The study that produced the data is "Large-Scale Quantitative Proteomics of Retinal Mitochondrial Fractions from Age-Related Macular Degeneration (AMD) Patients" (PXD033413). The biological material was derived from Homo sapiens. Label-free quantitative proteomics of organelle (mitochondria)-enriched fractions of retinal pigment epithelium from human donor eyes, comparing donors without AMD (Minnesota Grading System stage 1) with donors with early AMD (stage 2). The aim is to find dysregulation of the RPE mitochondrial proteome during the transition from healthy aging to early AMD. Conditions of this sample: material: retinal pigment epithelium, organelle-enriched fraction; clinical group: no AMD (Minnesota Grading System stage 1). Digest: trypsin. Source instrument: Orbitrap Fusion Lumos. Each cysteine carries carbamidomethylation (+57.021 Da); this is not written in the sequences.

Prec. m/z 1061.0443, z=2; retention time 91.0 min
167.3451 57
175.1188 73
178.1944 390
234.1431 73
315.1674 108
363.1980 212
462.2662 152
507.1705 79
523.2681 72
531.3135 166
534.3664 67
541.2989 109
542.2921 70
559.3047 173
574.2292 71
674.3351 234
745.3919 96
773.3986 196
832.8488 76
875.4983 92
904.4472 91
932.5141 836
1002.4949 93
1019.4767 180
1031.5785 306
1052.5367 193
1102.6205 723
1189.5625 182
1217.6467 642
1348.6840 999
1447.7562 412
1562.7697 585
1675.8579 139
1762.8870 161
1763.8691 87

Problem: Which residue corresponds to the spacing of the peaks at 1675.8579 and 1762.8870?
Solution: The difference is 87.0291, which corresponds to serine (S), residue mass 87.0320.

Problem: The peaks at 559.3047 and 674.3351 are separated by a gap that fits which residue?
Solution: The match is aspartate (D): gap 115.0304, residue mass 115.0269.

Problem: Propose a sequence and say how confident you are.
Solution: KTESIDVMDAVGSNIVVSTR [very strong]

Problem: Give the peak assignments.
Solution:
ion	m/z
y1	175.1188
y3	363.1980
y4	462.2662
y8	875.4983
y9	932.5141
y10	1031.5785
y11	1102.6205
y12	1217.6467
y13	1348.6840
y14	1447.7562
y15	1562.7697
y16	1675.8579
y17	1762.8870
b5	559.3047
b6	674.3351
b7	773.3986
b8	904.4472
b9	1019.4767
b11	1189.5625
b5-18	541.2989
b5-17	542.2921
a5	531.3135
precursor-17^2	1052.5367
internal SNI	315.1674

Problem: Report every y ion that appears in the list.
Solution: y1, y3, y4, y8, y9, y10, y11, y12, y13, y14, y15, y16 and y17.

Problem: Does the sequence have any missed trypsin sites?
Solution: Yes, 1: after K1.

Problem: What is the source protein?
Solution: NADH-ubiquinone oxidoreductase 75 kDa subunit, mitochondrial (NDUFS1, P28331), residues 247 to 266.

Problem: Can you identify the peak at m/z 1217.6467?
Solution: Ion: y12. m/z: 1217.6467. Corresponds to the last 12 residues (DAVGSNIVVSTR), charge 1+.